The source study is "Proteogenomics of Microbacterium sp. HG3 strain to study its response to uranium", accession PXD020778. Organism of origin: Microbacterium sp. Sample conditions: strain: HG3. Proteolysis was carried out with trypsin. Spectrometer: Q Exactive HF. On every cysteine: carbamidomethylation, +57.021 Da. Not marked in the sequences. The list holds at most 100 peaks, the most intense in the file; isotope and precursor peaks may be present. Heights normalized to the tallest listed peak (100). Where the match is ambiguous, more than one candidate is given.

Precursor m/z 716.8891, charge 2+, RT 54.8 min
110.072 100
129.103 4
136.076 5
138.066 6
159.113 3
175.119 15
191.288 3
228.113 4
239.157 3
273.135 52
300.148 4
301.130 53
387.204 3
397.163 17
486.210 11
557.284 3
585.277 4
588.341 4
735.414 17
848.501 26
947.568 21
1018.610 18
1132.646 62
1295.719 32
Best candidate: HYNAVIFATGAIR
Match confidence: firm, 99%
Mass error: +1.0 ppm; Bonds covered: 8 of 12; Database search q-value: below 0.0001
What each peak is:
immonium H	110.07
y11	1132.65
b2	301.13
a2	273.14
y12	1295.72
y8	848.50
y9	947.57
y10	1018.61
b3-H2O	397.16
y7	735.41
y1	175.12
b4	486.21
immonium Y	136.08
y6	588.34
b5	585.28
a5	557.28